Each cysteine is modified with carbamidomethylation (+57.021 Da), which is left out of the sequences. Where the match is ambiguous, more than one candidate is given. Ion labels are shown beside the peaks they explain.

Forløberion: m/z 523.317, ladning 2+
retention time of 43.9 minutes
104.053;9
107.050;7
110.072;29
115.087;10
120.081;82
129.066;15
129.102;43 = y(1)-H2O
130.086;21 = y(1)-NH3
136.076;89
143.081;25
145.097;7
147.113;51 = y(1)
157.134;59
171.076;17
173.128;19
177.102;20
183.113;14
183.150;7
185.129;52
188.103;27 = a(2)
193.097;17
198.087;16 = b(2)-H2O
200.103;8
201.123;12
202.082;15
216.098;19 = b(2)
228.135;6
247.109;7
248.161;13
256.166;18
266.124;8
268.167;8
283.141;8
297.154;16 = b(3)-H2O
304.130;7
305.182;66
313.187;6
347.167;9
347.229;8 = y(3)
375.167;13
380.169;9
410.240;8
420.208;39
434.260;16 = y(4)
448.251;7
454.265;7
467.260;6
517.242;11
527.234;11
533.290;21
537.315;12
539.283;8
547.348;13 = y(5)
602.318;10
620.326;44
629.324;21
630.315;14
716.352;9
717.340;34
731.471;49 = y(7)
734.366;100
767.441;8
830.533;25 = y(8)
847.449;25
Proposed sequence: NTVALLSSIK
Reliability: 0.99
Next best: -
Mods: none; Molecular formula: C46H84N12O15; Calculated mass: 1044.6179 Da; Intensity explained: 22%; Backbone bonds with an ion: 6 of 9; Neutral mass: 1044.619 Da; Residues the ladder does not order: N1-T2, A4-L5, S8-I9
Likely also present: LAAAGYTAINSLDGTK/3 at m/z 522.61, with b(2) = 185.129; y(2) = 248.161; b(3) = 256.166; y(3) = 305.182; y(4) = 420.208; y(5) = 533.290; y(6) = 620.326; y(7) = 734.366; y(8) = 847.449

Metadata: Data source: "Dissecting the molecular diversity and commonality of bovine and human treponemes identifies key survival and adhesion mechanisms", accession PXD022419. Conditions of this sample: organism: Treponema pedis; material: cell pellet. Proteins were cut into peptides with trypsin. The data come from Q Exactive.